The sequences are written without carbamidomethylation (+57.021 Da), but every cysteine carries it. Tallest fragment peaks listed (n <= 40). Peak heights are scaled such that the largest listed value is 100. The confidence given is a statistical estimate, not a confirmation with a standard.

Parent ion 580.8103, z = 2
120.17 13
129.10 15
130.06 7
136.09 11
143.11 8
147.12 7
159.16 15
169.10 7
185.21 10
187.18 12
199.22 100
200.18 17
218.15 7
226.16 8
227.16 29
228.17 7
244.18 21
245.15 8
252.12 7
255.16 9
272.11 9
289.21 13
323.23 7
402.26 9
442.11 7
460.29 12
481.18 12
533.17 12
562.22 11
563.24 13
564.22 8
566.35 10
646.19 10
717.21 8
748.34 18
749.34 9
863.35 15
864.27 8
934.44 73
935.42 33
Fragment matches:
147.12: y1
218.15: y2
289.21: y3
402.26: y4
562.22: y5
748.34: y6
863.35: y7
934.44: y8
227.16: b2
129.10: y1-18
272.11: y3-17
199.22: a2
159.16: imm(W)
749.34: y6 M+1
864.27: y7 M+1
935.42: y8 M+1
Peptide: LIADWCIAAK
Conf.: 99%
Modified residues: only the fixed ones | Formula: C53H85N13O14S | Monoisotopic mass: 1159.6060 Da | Error: +0.1 ppm | Precursor neutral mass: 1159.606 Da | Stretches of unproven order: none

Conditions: The sample was sourced from Plasmodium berghei anka. The sample: strain: ANKA. The fragment scans are low resolution (about ±0.5 m/z).